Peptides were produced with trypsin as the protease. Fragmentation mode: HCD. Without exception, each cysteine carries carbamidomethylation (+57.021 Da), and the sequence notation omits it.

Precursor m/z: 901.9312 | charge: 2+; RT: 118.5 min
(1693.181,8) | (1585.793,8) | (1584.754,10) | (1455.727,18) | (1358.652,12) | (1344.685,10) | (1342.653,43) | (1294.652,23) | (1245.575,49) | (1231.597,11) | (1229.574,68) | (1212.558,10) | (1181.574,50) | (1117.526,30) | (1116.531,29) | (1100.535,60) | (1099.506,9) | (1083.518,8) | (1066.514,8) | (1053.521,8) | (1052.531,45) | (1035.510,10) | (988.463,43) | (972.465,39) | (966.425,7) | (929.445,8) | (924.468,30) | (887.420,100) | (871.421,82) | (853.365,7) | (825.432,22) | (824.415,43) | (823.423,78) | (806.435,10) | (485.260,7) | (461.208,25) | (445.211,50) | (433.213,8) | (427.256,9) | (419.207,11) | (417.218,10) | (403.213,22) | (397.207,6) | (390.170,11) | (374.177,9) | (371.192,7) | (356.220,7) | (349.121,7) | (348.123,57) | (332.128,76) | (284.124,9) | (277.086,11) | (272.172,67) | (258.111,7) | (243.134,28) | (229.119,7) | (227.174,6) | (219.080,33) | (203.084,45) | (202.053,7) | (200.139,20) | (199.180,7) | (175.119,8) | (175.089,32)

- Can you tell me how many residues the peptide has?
  15 residues.

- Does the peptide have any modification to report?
  Yep: oxidation on M2.

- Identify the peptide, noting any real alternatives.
  AM[Oxidation]ELLEQTPNAWMPR [99%]

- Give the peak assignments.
  175.119 y(1) | 219.080 b(2) | 272.172 y(2) | 284.124 b(3)-CH4SO | 348.123 b(3) | 356.220 int(ELL) | 371.192 int(LEQ) | 390.170 int(M[Oxidation]EL) | 397.207 b(4)-CH4SO | 403.213 y(3) | 433.213 a(4) | 461.208 b(4) | 485.260 int(ELLE) | 871.421 y(7) | 972.465 y(8) | 1083.518 y(9)-NH3 | 1100.535 y(9) | 1212.558 y(10)-NH3 | 1229.574 y(10) | 1342.653 y(11) | 1455.727 y(12) | 1584.754 y(13)

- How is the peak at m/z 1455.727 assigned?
  m/z 1455.727 = y(12); the last 12 residues (LLEQTPNAWMPR), charge 1+.

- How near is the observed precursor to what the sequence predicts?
  theoretical_mz=901.9318; error=-0.7 ppm.